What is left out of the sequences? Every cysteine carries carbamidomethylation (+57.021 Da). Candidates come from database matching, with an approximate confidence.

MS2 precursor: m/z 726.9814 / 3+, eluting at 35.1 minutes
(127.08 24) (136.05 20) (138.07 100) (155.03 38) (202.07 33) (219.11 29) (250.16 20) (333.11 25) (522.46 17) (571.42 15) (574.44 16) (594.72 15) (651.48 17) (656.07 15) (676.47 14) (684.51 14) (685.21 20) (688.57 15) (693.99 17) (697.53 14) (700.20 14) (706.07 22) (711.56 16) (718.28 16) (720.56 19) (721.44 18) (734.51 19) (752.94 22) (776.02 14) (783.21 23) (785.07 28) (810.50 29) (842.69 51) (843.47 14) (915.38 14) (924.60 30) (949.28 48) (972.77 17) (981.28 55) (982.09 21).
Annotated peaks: y11²⁺ 656.07; y12²⁺ 720.56; y13²⁺ 785.07; y14²⁺ 842.69; y16²⁺ 981.28; b2 219.11; b3 333.11; y12-H2O²⁺ 711.56; y13-H2O²⁺ 776.02; Y immonium 136.05
Hits:
1. AM[+15.9949]NYDEEVDETREVSM[+15.9949]TK (probable)
PTMs: oxidation on M2 and oxidation on M16
Error: +6.0 ppm
Intensity explained: 28%
Bonds covered: 6 of 17
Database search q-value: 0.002
Organism: Homo sapiens
Observed mass: 2177.922 Da

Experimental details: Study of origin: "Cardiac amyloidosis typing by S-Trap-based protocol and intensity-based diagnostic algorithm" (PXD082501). This sample is of Homo sapiens origin. Protease: trypsin. Spectra from Orbitrap Fusion, fragmentation method HCD. Fragment tolerance: 0.5 m/z.